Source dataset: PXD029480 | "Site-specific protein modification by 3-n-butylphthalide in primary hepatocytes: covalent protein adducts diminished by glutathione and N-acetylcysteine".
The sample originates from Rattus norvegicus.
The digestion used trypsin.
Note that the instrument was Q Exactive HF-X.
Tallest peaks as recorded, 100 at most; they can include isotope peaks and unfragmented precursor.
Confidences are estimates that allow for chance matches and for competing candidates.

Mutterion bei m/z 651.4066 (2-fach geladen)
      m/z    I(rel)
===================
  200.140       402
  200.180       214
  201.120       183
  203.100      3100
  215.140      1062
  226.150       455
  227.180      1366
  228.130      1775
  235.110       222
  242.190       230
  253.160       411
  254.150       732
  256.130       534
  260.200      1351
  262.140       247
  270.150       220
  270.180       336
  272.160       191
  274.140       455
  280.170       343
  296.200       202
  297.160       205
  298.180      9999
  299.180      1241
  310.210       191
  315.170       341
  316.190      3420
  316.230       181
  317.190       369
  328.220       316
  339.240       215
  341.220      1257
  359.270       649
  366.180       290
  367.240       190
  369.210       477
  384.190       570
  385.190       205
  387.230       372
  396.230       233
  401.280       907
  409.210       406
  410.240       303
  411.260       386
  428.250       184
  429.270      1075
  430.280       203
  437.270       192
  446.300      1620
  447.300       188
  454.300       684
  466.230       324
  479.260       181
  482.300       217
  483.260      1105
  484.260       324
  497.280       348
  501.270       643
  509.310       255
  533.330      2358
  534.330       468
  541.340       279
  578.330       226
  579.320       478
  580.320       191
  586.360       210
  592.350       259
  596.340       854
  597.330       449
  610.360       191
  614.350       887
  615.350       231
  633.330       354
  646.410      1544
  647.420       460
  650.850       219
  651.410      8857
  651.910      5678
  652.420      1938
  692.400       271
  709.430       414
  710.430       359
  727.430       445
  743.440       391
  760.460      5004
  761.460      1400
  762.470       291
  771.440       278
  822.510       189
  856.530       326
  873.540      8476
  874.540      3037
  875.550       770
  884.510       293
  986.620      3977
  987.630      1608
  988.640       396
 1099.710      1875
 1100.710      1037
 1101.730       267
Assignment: TTLIINLSSVLK
How sure: 99%
Elemental formula: C59H108N14O18 | Precursor mass error: +1.6 ppm | Precursor neutral mass: 1300.799 Da | Specificity: one end was not made by the enzyme | Residues the ladder does not order: L11-K12
Peak identities: 203.100 [b2]; 215.140 [int TL]; 256.130 [int SSV-H2O]; 260.200 [y2]; 274.140 [int SSV]; 298.180 [b3-H2O]; 299.180 [b3-H2O isotope]; 316.190 [b3]; 317.190 [b3 isotope]; 341.220 [int IIN]; 359.270 [y3]; 411.260 [b4-H2O]; 428.250 [int INLS]; 429.270 [b4]; 437.270 [y8++]; 446.300 [y4]; 447.300 [y4 isotope]; 454.300 [int LIIN]; 533.330 [y5]; 534.330 [y5 isotope]; 646.410 [y6]; 651.410 [precursor++]; 651.910 [precursor++ isotope]; 743.440 [y7-NH3]; 760.460 [y7]; 761.460 [y7 isotope]; 762.470 [y7 2nd isotope]; 856.530 [b8]; 873.540 [y8]; 874.540 [y8 isotope]; 875.550 [y8 2nd isotope]; 986.620 [y9]; 987.630 [y9 isotope]; 988.640 [y9 2nd isotope]; 1099.710 [y10]; 1100.710 [y10 isotope]